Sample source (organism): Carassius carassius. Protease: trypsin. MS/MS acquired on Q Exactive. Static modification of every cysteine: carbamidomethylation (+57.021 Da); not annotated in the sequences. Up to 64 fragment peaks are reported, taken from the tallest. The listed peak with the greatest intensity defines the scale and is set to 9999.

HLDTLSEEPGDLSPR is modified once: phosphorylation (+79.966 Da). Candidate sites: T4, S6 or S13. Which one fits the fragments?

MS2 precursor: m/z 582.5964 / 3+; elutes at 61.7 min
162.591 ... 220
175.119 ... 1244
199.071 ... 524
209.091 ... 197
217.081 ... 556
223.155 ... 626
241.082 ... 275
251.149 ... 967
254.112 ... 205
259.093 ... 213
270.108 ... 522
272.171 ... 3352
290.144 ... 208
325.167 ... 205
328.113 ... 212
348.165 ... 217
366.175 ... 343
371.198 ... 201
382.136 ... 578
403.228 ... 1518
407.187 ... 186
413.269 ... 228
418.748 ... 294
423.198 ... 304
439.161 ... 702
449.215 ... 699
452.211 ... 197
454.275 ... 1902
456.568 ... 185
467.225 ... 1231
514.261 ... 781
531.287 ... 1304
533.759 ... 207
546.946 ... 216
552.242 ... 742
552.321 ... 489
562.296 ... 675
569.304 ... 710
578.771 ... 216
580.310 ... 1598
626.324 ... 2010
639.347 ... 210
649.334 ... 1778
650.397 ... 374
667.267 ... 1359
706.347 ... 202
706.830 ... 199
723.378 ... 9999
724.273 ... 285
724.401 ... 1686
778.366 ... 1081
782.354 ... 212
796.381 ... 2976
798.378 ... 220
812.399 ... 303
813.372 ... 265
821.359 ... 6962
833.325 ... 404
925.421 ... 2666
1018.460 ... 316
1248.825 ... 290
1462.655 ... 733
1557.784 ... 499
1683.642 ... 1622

Answer: S13 (HLDTLSEEPGDLS[Phospho]PR). S13 fits b7 at 796.381, y7 at 821.359 and b8 at 925.421; the alternative, S6, fails to. The ion evidence from b7 at 796.381, y7 at 821.359 and b8 at 925.421 matches a modified S13 and not a modification on T4.

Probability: 99%
Marked peaks:
ion	m/z
y1	175.119
y2	272.171
y3	439.161
y7	821.359
b2	251.149
b3	366.175
b4	467.225
b5	580.310
b7	796.381
b8	925.421
y4-H3PO4	454.275
y5-H3PO4	569.304
y6-H3PO4	626.324
y7-H3PO4	723.378
b3-H2O	348.165
b4-H2O	449.215
b5-H2O	562.296
b6-H2O	649.334
b6-H2O^2	325.167
b7-H2O	778.366
a2	223.155
internal DT-H2O	199.071
internal DT	217.081
internal EE-H2O	241.082
internal EE	259.093
internal PGD	270.108